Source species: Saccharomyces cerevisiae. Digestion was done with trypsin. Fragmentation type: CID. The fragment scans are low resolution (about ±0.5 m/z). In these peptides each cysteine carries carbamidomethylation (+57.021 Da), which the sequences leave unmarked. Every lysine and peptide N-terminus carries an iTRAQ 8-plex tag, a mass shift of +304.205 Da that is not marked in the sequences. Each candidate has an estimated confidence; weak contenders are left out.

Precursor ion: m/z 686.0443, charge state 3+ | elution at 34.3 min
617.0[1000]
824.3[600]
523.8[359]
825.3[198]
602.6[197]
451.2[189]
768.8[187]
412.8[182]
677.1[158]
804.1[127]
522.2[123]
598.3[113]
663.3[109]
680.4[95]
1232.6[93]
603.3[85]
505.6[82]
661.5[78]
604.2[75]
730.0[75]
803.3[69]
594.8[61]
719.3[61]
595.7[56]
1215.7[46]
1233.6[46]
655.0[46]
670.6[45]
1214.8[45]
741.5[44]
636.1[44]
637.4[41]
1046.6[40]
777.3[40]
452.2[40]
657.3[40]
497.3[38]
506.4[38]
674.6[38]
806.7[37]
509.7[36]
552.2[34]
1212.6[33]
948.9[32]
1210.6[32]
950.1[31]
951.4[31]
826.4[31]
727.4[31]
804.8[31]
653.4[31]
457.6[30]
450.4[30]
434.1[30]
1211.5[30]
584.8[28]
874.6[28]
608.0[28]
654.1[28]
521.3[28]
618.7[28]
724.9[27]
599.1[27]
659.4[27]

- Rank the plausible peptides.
  EHLTFNWPEFK
Confidence: 0.99
Runners-up: none close

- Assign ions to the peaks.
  {"b(7)++": 617.0, "y(4)+": 824.3, "b(6)++": 523.8, "y(4)+ 13C": 825.3, "y(1)+": 451.2, "y(4)++": 412.8, "y(2)+": 598.3, "precursor-H2O+++": 680.4, "b(7)+": 1232.6, "y(5)++": 505.6, "b(9)++": 730.0, "b(7)+ 13C": 1233.6, "b(6)+": 1046.6, "y(1)+ 13C": 452.2, "y(3)+": 727.4, "b(1)+": 434.1, "y(2)+ 13C": 599.1}